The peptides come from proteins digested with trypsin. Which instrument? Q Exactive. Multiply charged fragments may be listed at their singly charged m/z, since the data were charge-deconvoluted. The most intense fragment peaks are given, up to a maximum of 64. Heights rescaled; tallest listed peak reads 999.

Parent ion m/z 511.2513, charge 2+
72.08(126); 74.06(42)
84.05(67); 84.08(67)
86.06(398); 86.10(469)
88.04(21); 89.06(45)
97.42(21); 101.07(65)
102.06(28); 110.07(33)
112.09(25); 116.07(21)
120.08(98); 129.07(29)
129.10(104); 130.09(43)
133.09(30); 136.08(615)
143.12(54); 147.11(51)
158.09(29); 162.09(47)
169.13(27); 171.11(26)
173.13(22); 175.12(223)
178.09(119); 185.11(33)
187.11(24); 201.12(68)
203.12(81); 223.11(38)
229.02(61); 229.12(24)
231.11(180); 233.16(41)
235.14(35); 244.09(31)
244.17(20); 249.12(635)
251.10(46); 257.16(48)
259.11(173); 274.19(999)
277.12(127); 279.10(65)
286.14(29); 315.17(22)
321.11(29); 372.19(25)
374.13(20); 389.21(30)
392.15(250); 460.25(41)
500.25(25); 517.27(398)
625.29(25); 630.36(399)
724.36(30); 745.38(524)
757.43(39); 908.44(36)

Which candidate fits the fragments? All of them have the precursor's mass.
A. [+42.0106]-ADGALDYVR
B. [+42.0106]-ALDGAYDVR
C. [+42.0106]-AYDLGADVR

C

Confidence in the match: 85%
Assignments: y2 274.19 | a2 249.12 | imm Y 136.08 | y7 745.38 | imm L/I 86.10 | y6 630.36 | a1 86.06 | y5 517.27 | b3 392.15 | y1 175.12 | b2-H2O 259.11 | b2 277.12 | imm V 72.08 | int(DL-CO) 201.12 | int(YD) 279.10 | int(GA-CO) 101.07 | int(LG-CO) 143.12 | y2-NH3 257.16 | int(YD-CO) 251.10 | y4 460.25 | y8 908.44 | int(GAD) 244.09 | y3 389.21 | y1-NH3 158.09 | int(DLG) 286.14 | int(GA) 129.07 | int(LG) 171.11 | imm R-NH3 112.09 | y5-NH3 500.25 | y3-NH3 372.19 | int(DL) 229.12 | imm D 88.04 | b3-H2O 374.13